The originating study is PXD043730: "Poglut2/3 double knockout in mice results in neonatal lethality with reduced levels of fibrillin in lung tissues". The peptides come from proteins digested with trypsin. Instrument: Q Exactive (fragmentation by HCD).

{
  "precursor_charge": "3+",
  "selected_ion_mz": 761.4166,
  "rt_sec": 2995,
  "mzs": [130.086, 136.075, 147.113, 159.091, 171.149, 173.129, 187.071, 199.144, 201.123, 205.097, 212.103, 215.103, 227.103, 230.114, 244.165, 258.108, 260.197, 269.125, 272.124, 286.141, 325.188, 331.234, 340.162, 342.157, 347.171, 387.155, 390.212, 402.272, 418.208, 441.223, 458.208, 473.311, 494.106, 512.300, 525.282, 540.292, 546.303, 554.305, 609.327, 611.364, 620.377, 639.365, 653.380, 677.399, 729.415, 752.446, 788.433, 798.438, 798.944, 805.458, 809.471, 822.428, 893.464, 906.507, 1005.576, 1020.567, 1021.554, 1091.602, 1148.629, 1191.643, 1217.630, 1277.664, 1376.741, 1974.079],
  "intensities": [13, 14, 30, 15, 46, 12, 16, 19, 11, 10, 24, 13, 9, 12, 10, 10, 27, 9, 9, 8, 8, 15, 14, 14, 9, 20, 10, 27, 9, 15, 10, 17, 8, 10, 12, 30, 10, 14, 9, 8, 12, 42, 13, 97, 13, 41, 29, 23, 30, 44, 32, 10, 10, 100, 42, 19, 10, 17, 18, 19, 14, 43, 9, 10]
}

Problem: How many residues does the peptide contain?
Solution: Number of residues: 23.

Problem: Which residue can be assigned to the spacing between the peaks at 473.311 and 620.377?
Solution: The match is phenylalanine (F): gap 147.066, residue mass 147.068.

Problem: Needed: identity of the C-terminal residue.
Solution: K, that is, lysine.

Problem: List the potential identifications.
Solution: VVGFHVLGPNAGEVTQGFAAALK
ID confidence: 0.99
Other possibilities: nothing close

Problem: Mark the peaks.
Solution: {"y1 +K": 147.11, "y2 +L": 260.20, "y3 +A": 331.23, "y4 +A": 402.27, "y5 +A": 473.31, "y6 +F": 620.38, "y7 +G": 677.40, "y8 +Q": 805.46, "y10 +VT": 1005.58, "y12 +GE": 1191.64, "b2 +VV": 199.14, "b5 +GFH": 540.29, "b6 +V": 639.37, "b7 +L": 752.45, "b8 +G": 809.47, "b10 +PN": 1020.57, "b11 +A": 1091.60, "b11++": 546.30, "b12 +G": 1148.63, "b13 +E": 1277.66, "b14 +V": 1376.74, "y1-NH3": 130.09, "y8-NH3": 788.43, "a2": 171.15, "a5": 512.30, "a6": 611.36, "int. VT-CO": 173.13, "int. GE": 187.07, "int. VT": 201.12, "int. GF": 205.10, "int. PN": 212.10, "int. TQ": 230.11, "int. AGE": 258.11, "int. GPN": 269.13, "int. GEV": 286.14, "int. GPNA": 340.16, "int. GFH": 342.16, "int. GFAA": 347.17, "int. VGFH": 441.22}

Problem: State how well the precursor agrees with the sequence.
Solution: Expected m/z 761.4146; deviation +2.7 ppm.